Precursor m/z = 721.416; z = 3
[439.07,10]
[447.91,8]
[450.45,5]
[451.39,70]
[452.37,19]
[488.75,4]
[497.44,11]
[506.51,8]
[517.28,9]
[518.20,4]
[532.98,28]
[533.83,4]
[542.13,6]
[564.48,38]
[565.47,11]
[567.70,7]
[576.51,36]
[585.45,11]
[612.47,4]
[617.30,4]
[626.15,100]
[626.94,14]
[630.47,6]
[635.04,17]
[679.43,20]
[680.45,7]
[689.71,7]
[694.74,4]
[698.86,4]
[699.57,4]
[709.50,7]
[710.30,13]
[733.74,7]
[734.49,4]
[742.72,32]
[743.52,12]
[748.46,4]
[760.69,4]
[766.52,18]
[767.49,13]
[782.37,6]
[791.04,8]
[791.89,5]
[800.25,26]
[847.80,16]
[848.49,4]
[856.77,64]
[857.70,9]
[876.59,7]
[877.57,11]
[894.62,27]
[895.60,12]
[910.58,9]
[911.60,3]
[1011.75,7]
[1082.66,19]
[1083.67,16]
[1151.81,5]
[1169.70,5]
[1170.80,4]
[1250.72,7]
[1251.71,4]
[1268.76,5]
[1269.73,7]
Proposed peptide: (+304.21)-IYESLTASVQSDLK(+304.21)
Match probability: 99%
Chemical formula: C84[13C]14H162N18[15N]4O31 | Matched intensity: 78% | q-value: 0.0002 | From protein: Nuclear GTPase SLIP-GC (NUGGC, Q68CJ6) | Protein's organism: Homo sapiens | Residues the ladder does not order: I1-L5
Peaks accounted for:
626.15  b9-H2O 2+
451.39  y1
856.77  b13 2+
564.48  y2
576.51  y8 2+
742.72  b11 2+
532.98  b7-H2O 2+
894.62  y5
800.25  b12 2+
679.43  y3
452.37  y1 isotope
1082.66  b7
766.52  y4
635.04  b9 2+
847.80  b13-H2O 2+
1083.67  b7 isotope
895.60  y5 isotope
877.57  y5-NH3
585.45  b8 2+
565.47  y2 isotope
910.58  b5
447.91  y5 2+
791.04  b12-H2O 2+
506.51  b6 2+
680.45  y3 isotope
876.59  y5-H2O
1011.75  b6
1250.72  b9-H2O
1151.81  y8
1169.70  b8
1268.76  b9
1170.80  b8 isotope
748.46  y4-H2O
1251.71  b9-H2O isotope
698.86  b10 2+
911.60  b5 isotope

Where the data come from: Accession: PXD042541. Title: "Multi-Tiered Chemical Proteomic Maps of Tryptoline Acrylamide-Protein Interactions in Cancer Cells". The specimen is from Homo sapiens. Experimental condition: strain: Ramos; material: cells. Peptides were generated by digestion with trypsin. Acquired with CID fragmentation. Fragment m/z values are accurate only to about 0.5.